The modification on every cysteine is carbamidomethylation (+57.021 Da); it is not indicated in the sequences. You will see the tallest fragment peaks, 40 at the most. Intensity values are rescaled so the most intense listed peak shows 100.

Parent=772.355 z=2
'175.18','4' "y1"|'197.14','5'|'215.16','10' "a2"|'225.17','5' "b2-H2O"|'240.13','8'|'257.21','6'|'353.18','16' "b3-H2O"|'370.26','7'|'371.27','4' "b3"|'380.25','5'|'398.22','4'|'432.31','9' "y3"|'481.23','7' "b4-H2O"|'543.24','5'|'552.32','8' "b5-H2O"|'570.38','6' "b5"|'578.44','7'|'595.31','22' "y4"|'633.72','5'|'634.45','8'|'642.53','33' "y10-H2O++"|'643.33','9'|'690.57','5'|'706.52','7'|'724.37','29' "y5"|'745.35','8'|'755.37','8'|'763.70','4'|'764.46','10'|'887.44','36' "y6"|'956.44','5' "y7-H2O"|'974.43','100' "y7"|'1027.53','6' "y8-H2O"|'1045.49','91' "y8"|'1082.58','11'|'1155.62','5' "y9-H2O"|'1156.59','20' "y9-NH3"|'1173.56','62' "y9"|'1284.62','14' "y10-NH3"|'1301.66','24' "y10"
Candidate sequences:
1) EIQQASYEYQER (high)
Mods: none
Theoretical neutral mass: 1542.6951 Da
Intensity explained: 81%
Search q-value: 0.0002
Measured neutral mass: 1542.695 Da
Order taken from the database: E1-I2, Q10-E11

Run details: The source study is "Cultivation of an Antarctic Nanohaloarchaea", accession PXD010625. Experimental condition: run type: fraction series; organism: Candidatus Nanohaloarchaeum antarcticus with Halorubrum lacusprofundi (enrichment co-culture); material: cells (whole cell protein extract); extract: SDS-PAGE gel slice, in-gel trypsin digest; fraction: gel slice 52-95 kDa. Digested with trypsin. The instrument used was Orbitrap Fusion Lumos. Fragment tolerance: 0.5 m/z.